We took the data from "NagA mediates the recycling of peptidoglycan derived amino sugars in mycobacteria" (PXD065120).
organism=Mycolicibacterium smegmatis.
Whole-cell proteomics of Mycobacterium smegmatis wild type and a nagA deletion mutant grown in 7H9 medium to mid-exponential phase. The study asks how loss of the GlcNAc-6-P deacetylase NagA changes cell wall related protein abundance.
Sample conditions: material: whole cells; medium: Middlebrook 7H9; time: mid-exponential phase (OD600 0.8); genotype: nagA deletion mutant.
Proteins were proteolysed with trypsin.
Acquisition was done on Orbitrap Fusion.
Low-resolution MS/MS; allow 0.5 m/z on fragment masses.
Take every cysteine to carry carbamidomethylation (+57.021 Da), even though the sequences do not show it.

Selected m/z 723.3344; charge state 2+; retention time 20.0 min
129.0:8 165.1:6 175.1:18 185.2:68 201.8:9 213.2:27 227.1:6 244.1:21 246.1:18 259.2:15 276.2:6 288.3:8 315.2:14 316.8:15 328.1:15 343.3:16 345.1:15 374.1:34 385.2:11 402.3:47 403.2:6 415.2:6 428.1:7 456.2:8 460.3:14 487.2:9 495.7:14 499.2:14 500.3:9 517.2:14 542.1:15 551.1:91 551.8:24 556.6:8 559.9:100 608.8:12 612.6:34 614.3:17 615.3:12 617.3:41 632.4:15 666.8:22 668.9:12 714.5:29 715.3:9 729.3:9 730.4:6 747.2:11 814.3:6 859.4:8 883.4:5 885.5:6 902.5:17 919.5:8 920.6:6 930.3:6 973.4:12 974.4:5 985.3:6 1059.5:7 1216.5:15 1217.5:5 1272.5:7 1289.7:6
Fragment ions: 175.1 y1 +R, 246.1 y2 +A, 402.3 y3 +R, 517.2 y4 +D, 632.4 y5 +D, 747.2 y6 +D, 374.1 y6(2+), 919.5 y8 +GD, 460.3 y8(2+), 495.7 y9(2+) +A, 559.9 y10(2+) +Q, 617.3 y11(2+) +D, 666.8 y12(2+) +V, 213.2 b2 +LV, 328.1 b3 +D, 456.2 b4 +Q, 814.3 b8, 385.2 y3-17, 614.3 y5-18, 729.3 y6-18, 902.5 y8-17, 973.4 y9-17, 1216.5 y11-17, 185.2 a2, 428.1 a4, 499.2 a5 or y4-18, 714.5 parent-18(2+), 403.2 y3 isotope, 974.4 y9-17 isotope, 1217.5 y11-17 isotope
Best match: LVDQAGDDDDRAR
P(correct): 0.99
PTMs: none
Chemical formula: C56H92N20O25
Monoisotopic mass: 1444.6542 Da
Intensity explained: 59%
Backbone bonds with an ion: 11 of 12
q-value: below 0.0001
From protein: Maltokinase (mak, A0R6D9)
Taxon: Mycolicibacterium smegmatis